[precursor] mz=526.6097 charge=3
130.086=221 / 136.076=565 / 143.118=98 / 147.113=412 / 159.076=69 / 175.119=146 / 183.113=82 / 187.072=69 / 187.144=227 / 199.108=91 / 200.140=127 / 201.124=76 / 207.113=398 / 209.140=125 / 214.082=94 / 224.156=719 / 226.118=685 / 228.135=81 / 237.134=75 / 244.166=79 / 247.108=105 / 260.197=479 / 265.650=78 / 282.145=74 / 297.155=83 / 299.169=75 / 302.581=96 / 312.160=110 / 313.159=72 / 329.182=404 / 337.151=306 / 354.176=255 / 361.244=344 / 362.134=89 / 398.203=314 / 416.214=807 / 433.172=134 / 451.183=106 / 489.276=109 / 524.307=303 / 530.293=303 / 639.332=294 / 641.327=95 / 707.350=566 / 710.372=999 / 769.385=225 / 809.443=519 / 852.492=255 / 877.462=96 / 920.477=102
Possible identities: {"DKATPQQVADYTLK": "99%"}
PTMs: none; Elemental formula: C69H112N18O24; Theoretical neutral mass: 1576.8097 Da; Precursor mass error: -1.5 ppm; Intensity explained: 65%; Bond coverage: 9 of 13; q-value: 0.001; Protein match: Fructose-bisphosphate aldolase (KK1_019547, A0A151TD22); Taxon: Cajanus cajan; Neutral mass: 1576.807 Da; Order not fixed by the main ion series: D1-T4, P5-Q6
What each peak is:
710.37: y6
416.21: b4
226.12: b2-18
707.35: b13-18^2+
136.08: imm. Y
809.44: y7
260.20: y2
147.11: y1
361.24: y3
398.20: b4-18
524.31: y4
639.33: y5
354.18: int PQQ
769.39: b7
130.09: y1-17
200.14: int KA
312.16: b6-18^2+
451.18: int ADYT
920.48: y8-17
641.33: b6
199.11: int TP
297.16: b3-18
228.14: int QV
299.17: int QVA
187.07: int AD
159.08: int AD-28

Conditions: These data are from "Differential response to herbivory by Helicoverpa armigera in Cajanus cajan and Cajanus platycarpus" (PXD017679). The sample was prepared from Cajanus cajan. Recorded for this sample: material: leaf. Digest: trypsin. Mass spectrometer used: Q Exactive HF.